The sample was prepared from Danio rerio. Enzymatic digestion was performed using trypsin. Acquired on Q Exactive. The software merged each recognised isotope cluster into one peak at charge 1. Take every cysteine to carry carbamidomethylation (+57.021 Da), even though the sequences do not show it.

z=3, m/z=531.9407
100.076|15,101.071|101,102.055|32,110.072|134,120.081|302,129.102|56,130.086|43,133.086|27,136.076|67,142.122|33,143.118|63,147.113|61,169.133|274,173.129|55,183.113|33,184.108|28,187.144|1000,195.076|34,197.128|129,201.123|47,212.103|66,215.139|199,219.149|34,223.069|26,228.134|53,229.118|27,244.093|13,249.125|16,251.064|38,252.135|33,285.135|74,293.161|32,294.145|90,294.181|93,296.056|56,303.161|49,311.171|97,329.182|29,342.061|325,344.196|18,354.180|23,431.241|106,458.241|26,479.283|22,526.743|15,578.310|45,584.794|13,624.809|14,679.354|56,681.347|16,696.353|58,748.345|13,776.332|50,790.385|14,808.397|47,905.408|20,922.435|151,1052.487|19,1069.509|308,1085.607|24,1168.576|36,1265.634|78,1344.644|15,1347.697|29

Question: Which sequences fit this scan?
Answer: TLNPVFNETFHFK
Match confidence: high

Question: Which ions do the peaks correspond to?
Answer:
a2	187.144
y8	1069.509
immonium F	120.081
b2	215.139
y7	922.435
immonium H	110.072
b2-H2O	197.128
y3	431.241
b3-H2O	311.171
y2	294.181
y10	1265.634
internal FH	285.135
internal NP	212.103
y1	147.113
y5	679.354
y1-H2O	129.102
internal LN	228.134
y6	808.397
y4	578.310
y1-NH3	130.086
y9	1168.576
immonium E	102.055
b3	329.182
internal NP-CO	184.108
internal NPVF	458.241
y7-NH3	905.408
y8-NH3	1052.487
internal PVF	344.196
internal TF	249.125
y8-NH3²⁺	526.743
y10-NH3²⁺	624.809
y6-H2O	790.385
y9²⁺	584.794
internal NE	244.093